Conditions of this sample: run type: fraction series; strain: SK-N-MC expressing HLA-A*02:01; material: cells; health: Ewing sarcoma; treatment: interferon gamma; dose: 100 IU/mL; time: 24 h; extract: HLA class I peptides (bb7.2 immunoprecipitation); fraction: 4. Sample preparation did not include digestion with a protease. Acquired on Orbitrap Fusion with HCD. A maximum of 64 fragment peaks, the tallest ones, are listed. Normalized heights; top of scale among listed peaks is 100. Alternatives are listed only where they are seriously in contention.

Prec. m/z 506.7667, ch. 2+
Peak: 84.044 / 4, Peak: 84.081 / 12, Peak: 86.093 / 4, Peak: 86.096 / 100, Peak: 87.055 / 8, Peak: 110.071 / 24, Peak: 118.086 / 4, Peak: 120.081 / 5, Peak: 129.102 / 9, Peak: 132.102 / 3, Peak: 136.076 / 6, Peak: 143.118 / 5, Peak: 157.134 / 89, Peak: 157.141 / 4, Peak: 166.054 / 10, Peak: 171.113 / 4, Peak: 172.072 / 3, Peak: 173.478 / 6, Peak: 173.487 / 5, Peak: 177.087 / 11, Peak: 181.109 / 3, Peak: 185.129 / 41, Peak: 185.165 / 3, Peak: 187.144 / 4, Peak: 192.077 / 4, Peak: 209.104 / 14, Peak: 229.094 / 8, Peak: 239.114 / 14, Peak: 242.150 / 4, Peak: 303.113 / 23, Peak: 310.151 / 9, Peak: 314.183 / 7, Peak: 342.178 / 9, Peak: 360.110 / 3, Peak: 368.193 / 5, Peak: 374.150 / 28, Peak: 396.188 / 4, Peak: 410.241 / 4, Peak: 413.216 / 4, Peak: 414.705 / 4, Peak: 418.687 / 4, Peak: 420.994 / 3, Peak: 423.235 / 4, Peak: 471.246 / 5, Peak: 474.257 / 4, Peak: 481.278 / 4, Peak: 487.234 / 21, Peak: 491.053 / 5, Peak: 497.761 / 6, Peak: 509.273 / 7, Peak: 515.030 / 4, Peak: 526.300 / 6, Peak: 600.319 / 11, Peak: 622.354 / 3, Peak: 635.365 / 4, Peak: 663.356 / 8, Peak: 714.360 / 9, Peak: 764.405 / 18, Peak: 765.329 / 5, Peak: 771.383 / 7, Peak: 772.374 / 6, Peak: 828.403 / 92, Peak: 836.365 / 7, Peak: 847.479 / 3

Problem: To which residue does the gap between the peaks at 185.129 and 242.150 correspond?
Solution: Between the peaks lies a gap of 57.021, matching glycine (G), for which the residue mass is 57.021.

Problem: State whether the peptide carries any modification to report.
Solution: Yes. Present: oxidation on M10.

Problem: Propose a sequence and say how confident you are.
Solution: ALGGNLIAHM(ox)
P(correct): 99%
Other contenders: -

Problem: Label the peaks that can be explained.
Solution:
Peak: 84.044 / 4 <unknown>, Peak: 84.081 / 12 <unknown>, Peak: 86.093 / 4 <unknown>, Peak: 86.096 / 100 <imm. L/I>, Peak: 87.055 / 8 <imm. N>, Peak: 110.071 / 24 <imm. H>, Peak: 118.086 / 4 <unknown>, Peak: 120.081 / 5 <unknown>, Peak: 129.102 / 9 <unknown>, Peak: 132.102 / 3 <unknown>, Peak: 136.076 / 6 <unknown>, Peak: 143.118 / 5 <internal-LG-CO>, Peak: 157.134 / 89 <a2>, Peak: 157.141 / 4 <unknown>, Peak: 166.054 / 10 <y1>, Peak: 171.113 / 4 <internal-LG>, Peak: 172.072 / 3 <internal-GN>, Peak: 173.478 / 6 <unknown>, Peak: 173.487 / 5 <unknown>, Peak: 177.087 / 11 <unknown>, Peak: 181.109 / 3 <internal-AH-CO>, Peak: 185.129 / 41 <b2>, Peak: 185.165 / 3 <unknown>, Peak: 187.144 / 4 <unknown>, Peak: 192.077 / 4 <unknown>, Peak: 209.104 / 14 <internal-AH>, Peak: 229.094 / 8 <internal-GGN>, Peak: 239.114 / 14 <y2-CH4SO>, Peak: 242.150 / 4 <b3>, Peak: 303.113 / 23 <y2>, Peak: 310.151 / 9 <y3-CH4SO>, Peak: 314.183 / 7 <unknown>, Peak: 342.178 / 9 <internal-LGGN>, Peak: 360.110 / 3 <unknown>, Peak: 368.193 / 5 <unknown>, Peak: 374.150 / 28 <y3>, Peak: 396.188 / 4 <b5-NH3>, Peak: 410.241 / 4 <unknown>, Peak: 413.216 / 4 <b5>, Peak: 414.705 / 4 <y8++>, Peak: 418.687 / 4 <unknown>, Peak: 420.994 / 3 <unknown>, Peak: 423.235 / 4 <y4-CH4SO>, Peak: 471.246 / 5 <y9++>, Peak: 474.257 / 4 <unknown>, Peak: 481.278 / 4 <unknown>, Peak: 487.234 / 21 <y4>, Peak: 491.053 / 5 <unknown>, Peak: 497.761 / 6 <prec-H2O++>, Peak: 509.273 / 7 <b6-NH3>, Peak: 515.030 / 4 <unknown>, Peak: 526.300 / 6 <b6>, Peak: 600.319 / 11 <y5>, Peak: 622.354 / 3 <b7-NH3>, Peak: 635.365 / 4 <unknown>, Peak: 663.356 / 8 <unknown>, Peak: 714.360 / 9 <y6>, Peak: 764.405 / 18 <y8-CH4SO>, Peak: 765.329 / 5 <unknown>, Peak: 771.383 / 7 <y7>, Peak: 772.374 / 6 <unknown>, Peak: 828.403 / 92 <y8>, Peak: 836.365 / 7 <unknown>, Peak: 847.479 / 3 <b9>

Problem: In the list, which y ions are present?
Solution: y1, y2, y3, y4, y5, y6, y7, y8 and y9.

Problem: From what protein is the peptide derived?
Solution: Protein sel-1 homolog 1 (SEL1L, Q9UBV2), residues 286 to 295.